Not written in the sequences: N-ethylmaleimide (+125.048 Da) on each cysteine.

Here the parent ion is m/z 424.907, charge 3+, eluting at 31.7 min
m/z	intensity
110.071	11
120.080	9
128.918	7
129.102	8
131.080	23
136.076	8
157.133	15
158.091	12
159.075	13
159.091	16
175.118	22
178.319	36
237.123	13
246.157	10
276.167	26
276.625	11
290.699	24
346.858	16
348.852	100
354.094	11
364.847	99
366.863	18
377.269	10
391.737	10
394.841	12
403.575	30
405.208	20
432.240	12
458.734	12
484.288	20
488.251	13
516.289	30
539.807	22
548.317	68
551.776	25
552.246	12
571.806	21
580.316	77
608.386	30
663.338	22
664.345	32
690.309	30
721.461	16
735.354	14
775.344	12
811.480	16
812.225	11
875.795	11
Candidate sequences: {"LQRPILM(ox)ETR": "99%"}
Chemical formula: C54H97N17O16S
Calculated mass: 1271.7020 Da
Backbone bonds with an ion: 7 of 9
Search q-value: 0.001
Measured neutral mass: 1271.699 Da
Ion assignments:
158.09,y1-NH3
175.12,y1
276.17,y2
276.63,y4²⁺
403.58,prec-CH4SO³⁺
405.21,y3
484.29,y8-CH4SO²⁺
516.29,y8²⁺
548.32,y9-CH4SO²⁺
552.25,y4
571.81,y9-NH3²⁺
580.32,y9²⁺
608.39,b5
721.46,b6

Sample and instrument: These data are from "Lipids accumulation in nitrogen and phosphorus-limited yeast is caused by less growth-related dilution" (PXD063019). Organisms in this study: Yarrowia lipolytica and Rhodotorula toruloides. Sample details: strain: IFO0880; material: cells; method: label-free data-dependent acquisition, Orbitrap Fusion Lumos. Digestion of the proteins employed trypsin. Fragmentation method: HCD.